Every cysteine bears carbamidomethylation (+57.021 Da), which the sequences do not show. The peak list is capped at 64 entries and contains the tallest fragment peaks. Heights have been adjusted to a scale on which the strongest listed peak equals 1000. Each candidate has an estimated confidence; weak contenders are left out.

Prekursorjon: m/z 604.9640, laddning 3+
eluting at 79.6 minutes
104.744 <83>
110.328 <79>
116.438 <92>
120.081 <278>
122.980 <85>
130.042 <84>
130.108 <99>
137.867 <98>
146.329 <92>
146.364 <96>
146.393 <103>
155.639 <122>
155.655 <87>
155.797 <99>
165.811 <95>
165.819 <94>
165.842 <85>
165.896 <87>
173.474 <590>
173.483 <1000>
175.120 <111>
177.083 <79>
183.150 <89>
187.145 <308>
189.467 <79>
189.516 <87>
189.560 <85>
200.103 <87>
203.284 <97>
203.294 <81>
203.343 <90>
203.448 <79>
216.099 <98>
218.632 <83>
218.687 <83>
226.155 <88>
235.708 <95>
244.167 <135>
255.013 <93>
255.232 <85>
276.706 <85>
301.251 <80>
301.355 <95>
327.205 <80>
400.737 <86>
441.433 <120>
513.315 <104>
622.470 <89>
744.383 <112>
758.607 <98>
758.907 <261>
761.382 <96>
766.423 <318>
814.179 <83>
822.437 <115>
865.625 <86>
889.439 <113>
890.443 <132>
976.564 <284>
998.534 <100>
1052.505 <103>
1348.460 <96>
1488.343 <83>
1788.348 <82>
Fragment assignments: y1 = 175.120, y6 = 761.382, y8 = 889.439, b10 = 1052.505, a2 = 187.145, immonium F = 120.081
Sequence: TIFEAFSQGAEETVQR
Confidence: toss-up
Neutral mass: 1811.870 Da

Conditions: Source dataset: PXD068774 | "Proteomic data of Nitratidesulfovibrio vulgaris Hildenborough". This one is from Nitratidesulfovibrio vulgaris str. Hildenborough. The sample: strain: Hildenborough DSM 644; material: whole cell pellet; treatment: no sulfamethoxazole; dose: 0 µM; medium: hydrogen, acetate, sulfate; time: day 31, late stationary phase; extract: tryptic digest of crude extract. Proteolysis: trypsin. Fragmentation by HCD; spectra measured on Orbitrap Fusion.